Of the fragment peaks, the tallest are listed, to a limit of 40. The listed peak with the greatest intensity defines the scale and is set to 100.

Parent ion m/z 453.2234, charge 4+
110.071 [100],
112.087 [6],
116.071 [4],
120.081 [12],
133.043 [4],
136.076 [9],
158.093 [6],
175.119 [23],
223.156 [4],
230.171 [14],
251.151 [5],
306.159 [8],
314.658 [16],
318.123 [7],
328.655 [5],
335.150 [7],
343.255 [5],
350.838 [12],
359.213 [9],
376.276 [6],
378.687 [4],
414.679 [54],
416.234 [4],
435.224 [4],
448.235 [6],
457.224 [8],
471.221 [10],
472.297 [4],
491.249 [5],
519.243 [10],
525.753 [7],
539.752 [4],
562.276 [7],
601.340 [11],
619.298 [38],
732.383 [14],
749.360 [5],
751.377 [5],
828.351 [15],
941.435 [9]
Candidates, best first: {"(tmt)-EC(cam)HGDLHLGNLC(cam)R": "99%"}
Formula: C71[13C]4H121N24[15N]O23S2 | Monoisotopic mass: 1808.8613 Da | Mass error: +1.8 ppm | Bonds covered: 11 of 12 | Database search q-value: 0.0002 | Order taken from the database: G4-D5
Interpreted peaks: y1 = 175.119, y2 = 335.150, y3 = 448.235, y4 = 562.276, y5 = 619.298, y6 = 732.383, y7++ = 435.224, b1 = 359.213, b2 = 519.243, b3++ = 328.655, b5 = 828.351, b5++ = 414.679, b6 = 941.435, b6++ = 471.221, b7++ = 539.752, y1-NH3 = 158.093, y2-NH3 = 318.123, a2 = 491.249, LH-CO internal = 223.156, LH internal = 251.151, Imm-H = 110.071, Imm-R-NH3 = 112.087, Imm-C(cam) = 133.043, cleaved tag = 230.171

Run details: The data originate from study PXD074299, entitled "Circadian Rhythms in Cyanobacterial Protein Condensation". The sample analysed here came from Synechococcus elongatus PCC 7942 = FACHB-805. Sample details: strain: PCC 7942; time: dawn; extract: soluble supernatant fraction. Protease used: trypsin. Acquisition: HCD on Orbitrap Fusion Lumos.